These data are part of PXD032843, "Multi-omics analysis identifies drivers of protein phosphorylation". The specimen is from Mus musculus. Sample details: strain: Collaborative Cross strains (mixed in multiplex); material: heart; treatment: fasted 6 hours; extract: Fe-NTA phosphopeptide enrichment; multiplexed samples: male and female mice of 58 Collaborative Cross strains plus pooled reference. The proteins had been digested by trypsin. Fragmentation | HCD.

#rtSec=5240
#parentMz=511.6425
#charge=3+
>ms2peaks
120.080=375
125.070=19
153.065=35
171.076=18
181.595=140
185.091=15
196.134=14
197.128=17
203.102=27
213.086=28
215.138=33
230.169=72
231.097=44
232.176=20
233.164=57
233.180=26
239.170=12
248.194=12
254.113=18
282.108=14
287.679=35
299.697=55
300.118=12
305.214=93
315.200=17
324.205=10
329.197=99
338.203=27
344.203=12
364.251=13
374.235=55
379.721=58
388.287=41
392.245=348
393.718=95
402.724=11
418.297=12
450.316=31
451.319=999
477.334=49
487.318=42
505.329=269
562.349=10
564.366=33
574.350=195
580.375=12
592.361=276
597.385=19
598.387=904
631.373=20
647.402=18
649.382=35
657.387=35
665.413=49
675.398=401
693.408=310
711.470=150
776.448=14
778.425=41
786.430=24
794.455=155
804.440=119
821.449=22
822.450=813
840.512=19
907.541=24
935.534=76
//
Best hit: [TMTpro]-SLSTELFK[TMTpro] 50% or [TMTpro]-SLSTEIFK[TMTpro] 50%
Observed mass: 1531.906 Da
Peak identities (first sequence): 120.080 imm F; 203.102 int TE-CO; 213.086 int TE-H2O; 231.097 int TE; 299.697 y2²⁺; 305.214 whole tag; 364.251 a1; 392.245 b1; 451.319 y1; 477.334 a2; 487.318 b2-H2O; 505.329 b2; 564.366 a3; 574.350 b3-H2O; 580.375 y2-H2O; 592.361 b3; 598.387 y2; 665.413 a4; 675.398 b4-H2O; 693.408 b4; 711.470 y3; 794.455 a5; 804.440 b5-H2O; 822.450 b5; 840.512 y4; 907.541 a6; 935.534 b6